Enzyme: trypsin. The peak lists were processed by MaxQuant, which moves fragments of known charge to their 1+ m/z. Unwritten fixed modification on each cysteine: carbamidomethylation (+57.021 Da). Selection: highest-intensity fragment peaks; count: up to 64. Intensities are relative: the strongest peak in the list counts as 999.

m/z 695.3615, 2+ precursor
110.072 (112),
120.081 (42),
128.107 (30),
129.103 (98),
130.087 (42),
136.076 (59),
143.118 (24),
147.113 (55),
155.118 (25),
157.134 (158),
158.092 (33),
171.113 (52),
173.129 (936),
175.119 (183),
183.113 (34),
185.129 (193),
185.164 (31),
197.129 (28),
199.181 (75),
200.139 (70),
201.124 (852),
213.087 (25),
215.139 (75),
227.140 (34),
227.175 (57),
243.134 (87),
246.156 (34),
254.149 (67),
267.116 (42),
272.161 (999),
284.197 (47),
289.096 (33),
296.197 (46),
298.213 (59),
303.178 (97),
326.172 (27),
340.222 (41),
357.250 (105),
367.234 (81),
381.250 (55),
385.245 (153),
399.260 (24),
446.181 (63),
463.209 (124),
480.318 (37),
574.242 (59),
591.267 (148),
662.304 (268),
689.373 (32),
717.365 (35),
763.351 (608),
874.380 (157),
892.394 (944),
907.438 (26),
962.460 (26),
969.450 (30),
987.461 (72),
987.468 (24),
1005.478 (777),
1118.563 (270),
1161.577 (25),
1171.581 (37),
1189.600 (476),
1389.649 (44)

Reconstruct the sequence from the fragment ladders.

Charge 2+ and m/z 695.3615 put the neutral mass of the precursor at 1388.708 Da.

Reading from the C-terminal end, the y series starts at water plus a proton (19.018):
y1 175.119: +156.101 = R
y2 246.156: +71.037 = A
y3 303.178: +57.022 = G
y4 463.209: +160.031 = C(+57.02)
y5 591.267: +128.058 = Q
y6 662.304: +71.037 = A
y7 763.351: +101.047 = T
y8 892.394: +129.043 = E
y9 1005.478: +113.084 = L/I
y10 1118.563: +113.085 = L/I
y11 1189.600: +71.037 = A
Difference between MH+ and the last y ion: 200.12 = a gap, perhaps L/I + S, or T + V

Series: b; read from: N-terminus; start: a proton (1.007):
b2 201.124: +200.117 = a gap, perhaps L/I + S, or T + V
b3 272.161: +71.037 = A
b4 385.245: +113.084 = L/I

Combined: [200.117 Da]ALLETAQCGAR. These steps give only the mass of each gap. L stands for leucine or isoleucine, which have the same mass.

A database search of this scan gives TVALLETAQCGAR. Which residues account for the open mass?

The gap of 200.117 is TV, calculated 200.116.
Whole peptide: calculated 1388.708 Da, measured 1388.708.

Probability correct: 99%
Peak labels:
internal VA-CO 143.118
internal AL-CO 157.134
y_1-NH3 158.092
internal VA 171.113
a_2 173.129
y_1 175.119
b_2-H2O 183.113
internal AL 185.129
internal LL-CO 199.181
b_2 201.124
internal LE-CO 215.139
internal LL 227.175
internal LE 243.134
y_2 246.156
b_3-H2O 254.149
b_3 272.161
internal VAL 284.197
internal QC 289.096
internal ALL 298.213
y_3 303.178
a_4 357.250
b_4-H2O 367.234
b_4 385.245
y_4-NH3 446.181
y_4 463.209
b_5-H2O 480.318
y_5-NH3 574.242
y_5 591.267
y_6 662.304
y_7 763.351
y_8-H2O 874.380
y_8 892.394
y_9-H2O 987.468
y_9 1005.478
y_10 1118.563
y_11-H2O 1171.581
y_11 1189.600